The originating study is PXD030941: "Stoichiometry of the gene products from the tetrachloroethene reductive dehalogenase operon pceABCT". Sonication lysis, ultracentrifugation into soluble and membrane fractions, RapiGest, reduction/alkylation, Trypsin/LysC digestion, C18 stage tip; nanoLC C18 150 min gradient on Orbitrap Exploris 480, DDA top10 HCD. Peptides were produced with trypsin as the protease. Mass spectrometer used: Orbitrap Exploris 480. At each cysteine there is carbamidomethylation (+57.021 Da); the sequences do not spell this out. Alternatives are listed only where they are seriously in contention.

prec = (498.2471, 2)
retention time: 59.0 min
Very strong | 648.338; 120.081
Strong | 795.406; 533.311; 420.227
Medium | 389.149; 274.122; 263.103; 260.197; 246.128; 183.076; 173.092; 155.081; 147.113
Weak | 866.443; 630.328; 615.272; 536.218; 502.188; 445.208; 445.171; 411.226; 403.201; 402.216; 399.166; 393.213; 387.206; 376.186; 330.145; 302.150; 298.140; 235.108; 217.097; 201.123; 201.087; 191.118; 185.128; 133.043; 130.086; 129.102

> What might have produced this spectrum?
EAFDICLK
Confidence in the match: firm, 99%

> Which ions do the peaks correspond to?
120.08 [imm F], 129.10 [y1-H2O], 130.09 [y1-NH3], 133.04 [imm C(cam)], 147.11 [y1], 173.09 [a2], 183.08 [b2-H2O], 201.09 [b2], 235.11 [internal FD-CO], 246.13 [internal IC-CO], 260.20 [y2], 263.10 [internal FD], 274.12 [internal IC], 330.15 [b3-H2O], 376.19 [internal FDI], 387.21 [internal ICL], 389.15 [internal DIC], 402.22 [y3-H2O], 403.20 [y3-NH3], 420.23 [y3], 445.17 [b4-H2O], 533.31 [y4], 536.22 [internal FDIC], 630.33 [y5-H2O], 648.34 [y5], 795.41 [y6], 866.44 [y7]

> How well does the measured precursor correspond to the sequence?
The mass error is +0.3 ppm, as the calculated m/z is 498.2470.

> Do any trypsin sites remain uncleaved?
The peptide contains none.

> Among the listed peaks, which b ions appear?
b2.

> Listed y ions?
y1, y2, y3, y4, y5, y6 and y7.